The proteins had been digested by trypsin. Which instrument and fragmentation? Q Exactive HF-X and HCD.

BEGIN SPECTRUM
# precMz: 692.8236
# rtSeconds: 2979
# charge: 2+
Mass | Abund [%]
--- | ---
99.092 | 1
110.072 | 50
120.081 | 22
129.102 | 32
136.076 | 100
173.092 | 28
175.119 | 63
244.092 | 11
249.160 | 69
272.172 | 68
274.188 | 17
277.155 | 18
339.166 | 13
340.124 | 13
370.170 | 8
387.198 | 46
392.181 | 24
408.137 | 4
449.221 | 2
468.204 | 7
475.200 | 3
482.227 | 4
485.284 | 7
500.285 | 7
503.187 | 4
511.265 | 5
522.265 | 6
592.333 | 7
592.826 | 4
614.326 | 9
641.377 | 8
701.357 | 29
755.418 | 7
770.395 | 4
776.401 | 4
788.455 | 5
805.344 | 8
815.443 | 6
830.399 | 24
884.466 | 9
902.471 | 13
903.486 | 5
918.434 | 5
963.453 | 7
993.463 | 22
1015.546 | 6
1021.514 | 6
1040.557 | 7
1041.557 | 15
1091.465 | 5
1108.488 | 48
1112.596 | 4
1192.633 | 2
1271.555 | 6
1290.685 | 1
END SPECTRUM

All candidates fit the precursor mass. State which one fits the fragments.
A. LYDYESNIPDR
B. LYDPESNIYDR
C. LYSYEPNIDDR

Answer: A (LYDYESNIPDR). The matched b and y ions number 11 for A, 6 for B and 4 for C.

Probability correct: 0.99
What each peak is: 175.119 y1; 387.198 y3; 500.285 y4; 614.326 y5; 701.357 y6; 830.399 y7; 993.463 y8; 1108.488 y9; 1271.555 y10; 277.155 b2; 392.181 b3; 370.170 y3-NH3; 1091.465 y9-NH3; 249.160 a2; 408.137 DYE internal; 136.076 Y immonium